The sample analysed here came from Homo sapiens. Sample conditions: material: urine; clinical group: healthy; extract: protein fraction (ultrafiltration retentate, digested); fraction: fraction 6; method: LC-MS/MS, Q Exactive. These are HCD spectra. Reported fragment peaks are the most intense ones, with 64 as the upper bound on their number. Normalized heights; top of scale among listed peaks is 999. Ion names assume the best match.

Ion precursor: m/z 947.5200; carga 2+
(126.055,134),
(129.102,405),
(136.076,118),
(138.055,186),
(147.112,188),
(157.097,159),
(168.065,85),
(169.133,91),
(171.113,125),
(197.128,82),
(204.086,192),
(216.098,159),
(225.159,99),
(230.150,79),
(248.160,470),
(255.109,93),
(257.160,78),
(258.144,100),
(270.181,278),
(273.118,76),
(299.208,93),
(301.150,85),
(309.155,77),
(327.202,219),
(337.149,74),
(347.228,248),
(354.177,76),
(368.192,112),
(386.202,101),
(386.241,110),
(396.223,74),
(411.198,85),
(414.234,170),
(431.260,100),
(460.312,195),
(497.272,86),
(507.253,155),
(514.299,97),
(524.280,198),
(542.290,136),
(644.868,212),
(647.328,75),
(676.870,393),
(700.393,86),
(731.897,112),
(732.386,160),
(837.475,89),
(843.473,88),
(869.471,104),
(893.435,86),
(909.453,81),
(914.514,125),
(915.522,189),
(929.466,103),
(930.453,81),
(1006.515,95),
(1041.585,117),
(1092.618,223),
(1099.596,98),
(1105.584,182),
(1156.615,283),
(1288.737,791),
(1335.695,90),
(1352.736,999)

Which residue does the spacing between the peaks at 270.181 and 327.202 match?
Delta = 57.021; match: glycine (G) (residue mass 57.021).

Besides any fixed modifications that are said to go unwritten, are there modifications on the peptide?
Reportable modification: yes; oxidation on M14.

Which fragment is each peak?
ion	m/z
a2	129.102
y1	147.112
b2	157.097
int. PV-CO	169.133
int. LG	171.113
int. PV	197.128
int. SQ	216.098
y2-H2O	230.150
y2	248.160
int. GSQ-H2O	255.109
int. LGS	258.144
b3	270.181
int. GSQ	273.118
a4	299.208
b4	327.202
y3	347.228
int. LGSQ	386.202
a5	386.241
b5-H2O	396.223
b5	414.234
y4	460.312
a6	514.299
b6-H2O	524.280
b6	542.290
y13-CH4SO^2	644.868
y13^2	676.870
y14-H2O^2	731.897
y14-NH3^2	732.386
y7	843.473
y17^2	869.471
y8	914.514
y11-CH4SO	1092.618
y10	1099.596
y11	1156.615
y13-CH4SO	1288.737
y13-NH3	1335.695
y13	1352.736

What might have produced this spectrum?
GVLGSQPVGGQAHM(+15.99)VLVTK
Probability: 90%
Other possibilities: none found

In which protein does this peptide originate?
Vitamin K-dependent protein Z (PROZ, P22891), residues 369 to 387.

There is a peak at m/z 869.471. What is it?
m/z 869.471: y17^2, the last 17 residues (LGSQPVGGQAHMVLVTK), charge 2+.

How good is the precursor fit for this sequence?
The mass error is +5.9 ppm, as the calculated m/z is 947.5144.